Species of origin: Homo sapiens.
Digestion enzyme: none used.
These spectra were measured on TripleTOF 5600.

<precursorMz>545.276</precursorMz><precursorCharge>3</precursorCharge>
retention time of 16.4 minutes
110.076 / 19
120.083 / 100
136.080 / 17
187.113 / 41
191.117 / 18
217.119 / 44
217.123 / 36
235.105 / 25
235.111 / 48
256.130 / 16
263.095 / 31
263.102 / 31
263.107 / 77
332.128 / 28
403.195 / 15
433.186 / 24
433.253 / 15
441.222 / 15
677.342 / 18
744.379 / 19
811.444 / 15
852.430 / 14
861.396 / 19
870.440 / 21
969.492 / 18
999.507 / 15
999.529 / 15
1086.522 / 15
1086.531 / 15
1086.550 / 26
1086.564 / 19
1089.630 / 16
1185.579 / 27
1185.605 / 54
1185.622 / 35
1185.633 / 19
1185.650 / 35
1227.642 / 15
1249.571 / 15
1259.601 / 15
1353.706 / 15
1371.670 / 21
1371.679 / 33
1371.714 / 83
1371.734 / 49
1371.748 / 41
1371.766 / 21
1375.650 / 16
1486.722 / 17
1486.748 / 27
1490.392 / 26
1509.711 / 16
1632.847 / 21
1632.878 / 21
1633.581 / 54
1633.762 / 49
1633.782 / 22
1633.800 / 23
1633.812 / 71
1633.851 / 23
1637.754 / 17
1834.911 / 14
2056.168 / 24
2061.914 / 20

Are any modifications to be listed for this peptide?
Negative.

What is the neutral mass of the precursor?
1632.806 Da, obtained as 3 × (m/z − 1.00728).

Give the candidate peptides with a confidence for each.
FDSVVSSTEKLSHPT
Confidence: confident

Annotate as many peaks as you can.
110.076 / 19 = unassigned
120.083 / 100 = imm(F)
136.080 / 17 = unassigned
187.113 / 41 = unassigned
191.117 / 18 = unassigned
217.119 / 44 = y2
217.123 / 36 = unassigned
235.105 / 25 = a2
235.111 / 48 = unassigned
256.130 / 16 = unassigned
263.095 / 31 = unassigned
263.102 / 31 = b2
263.107 / 77 = unassigned
332.128 / 28 = b3-H2O
403.195 / 15 = unassigned
433.186 / 24 = unassigned
433.253 / 15 = unassigned
441.222 / 15 = y4
677.342 / 18 = y13-H2O^2+
744.379 / 19 = unassigned
811.444 / 15 = y7
852.430 / 14 = unassigned
861.396 / 19 = unassigned
870.440 / 21 = unassigned
969.492 / 18 = unassigned
999.507 / 15 = y9
999.529 / 15 = unassigned
1086.522 / 15 = unassigned
1086.531 / 15 = unassigned
1086.550 / 26 = y10
1086.564 / 19 = unassigned
1089.630 / 16 = unassigned
1185.579 / 27 = unassigned
1185.605 / 54 = y11
1185.622 / 35 = unassigned
1185.633 / 19 = unassigned
1185.650 / 35 = unassigned
1227.642 / 15 = unassigned
1249.571 / 15 = unassigned
1259.601 / 15 = unassigned
1353.706 / 15 = y13-H2O
1371.670 / 21 = unassigned
1371.679 / 33 = unassigned
1371.714 / 83 = y13
1371.734 / 49 = unassigned
1371.748 / 41 = unassigned
1371.766 / 21 = unassigned
1375.650 / 16 = unassigned
1486.722 / 17 = unassigned
1486.748 / 27 = y14
1490.392 / 26 = unassigned
1509.711 / 16 = unassigned
1632.847 / 21 = unassigned
1632.878 / 21 = unassigned
1633.581 / 54 = unassigned
1633.762 / 49 = unassigned
1633.782 / 22 = unassigned
1633.800 / 23 = unassigned
1633.812 / 71 = p
1633.851 / 23 = unassigned
1637.754 / 17 = unassigned
1834.911 / 14 = unassigned
2056.168 / 24 = unassigned
2061.914 / 20 = unassigned

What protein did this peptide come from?
SH3 domain-containing kinase-binding protein 1 (SH3KBP1, Q96B97), residues 466 to 480.

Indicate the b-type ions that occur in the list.
b2.

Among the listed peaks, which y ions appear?
y2, y4, y7, y9, y10, y11, y13 and y14.

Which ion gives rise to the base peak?
It is imm(F) at m/z 120.083: the immonium ion of phenylalanine.